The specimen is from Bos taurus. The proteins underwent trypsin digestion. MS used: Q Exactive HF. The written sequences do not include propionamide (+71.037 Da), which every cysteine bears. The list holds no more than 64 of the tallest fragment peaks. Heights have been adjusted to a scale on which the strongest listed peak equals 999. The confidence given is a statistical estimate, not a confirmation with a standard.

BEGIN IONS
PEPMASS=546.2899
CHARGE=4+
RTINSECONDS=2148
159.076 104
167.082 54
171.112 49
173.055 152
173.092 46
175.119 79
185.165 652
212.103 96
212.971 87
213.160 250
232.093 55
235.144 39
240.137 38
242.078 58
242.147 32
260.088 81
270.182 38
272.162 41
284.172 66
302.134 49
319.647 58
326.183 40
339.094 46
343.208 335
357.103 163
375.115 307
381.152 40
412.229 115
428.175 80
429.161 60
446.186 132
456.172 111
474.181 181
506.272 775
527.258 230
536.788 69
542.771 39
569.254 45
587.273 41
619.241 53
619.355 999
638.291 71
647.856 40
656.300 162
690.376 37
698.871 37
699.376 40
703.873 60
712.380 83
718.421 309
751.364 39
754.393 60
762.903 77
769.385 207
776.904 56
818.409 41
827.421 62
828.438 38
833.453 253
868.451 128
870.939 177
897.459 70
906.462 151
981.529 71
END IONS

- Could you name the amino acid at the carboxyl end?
  K (lysine).

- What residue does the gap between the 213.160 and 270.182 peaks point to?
  That is a gap of 57.022, so it matches glycine (G) (residue mass 57.021).

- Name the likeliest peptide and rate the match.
  VLGTASTEEGQKIVLEN(deam)GAHK (0.99)

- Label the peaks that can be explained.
  y2+ = 284.172 | y4+ = 412.229 | y5+ = 527.258 | y6+ = 656.300 | y7+ = 769.385 | y8+ = 868.451 | y9+ = 981.529 | y11++ = 619.355 | y12++ = 647.856 | y13++ = 712.380 | y14++ = 776.904 | y15++ = 827.421 | y16++ = 870.939 | y17++ = 906.462 | b2+ = 213.160 | b3+ = 270.182 | b16++ = 828.438 | y6-H2O+ = 638.291 | y6-H2O++ = 319.647 | y7-H2O+ = 751.364 | y13-NH3++ = 703.873 | y15-H2O++ = 818.409 | y17-H2O++ = 897.459 | b14-NH3++ = 698.871 | a2+ = 185.165 | internal GT = 159.076 | internal LG = 171.112 | internal N(deam)G = 173.055 | internal TA = 173.092 | internal LGT = 272.162 | internal N(deam)GAH = 381.152 | b14-NH3++ isotope = 699.376

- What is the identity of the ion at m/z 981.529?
  m/z 981.529: y9+, the last 9 residues (IVLENGAHK), charge 1+.

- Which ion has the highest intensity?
  The ion y11++ gives the peak at m/z 619.355; it corresponds to the last 11 residues (QKIVLENGAHK), charge 2+.

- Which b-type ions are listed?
  b2, b3 and b16.

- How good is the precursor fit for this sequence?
  Since the calculated m/z is 546.2892, the error works out to +1.3 ppm.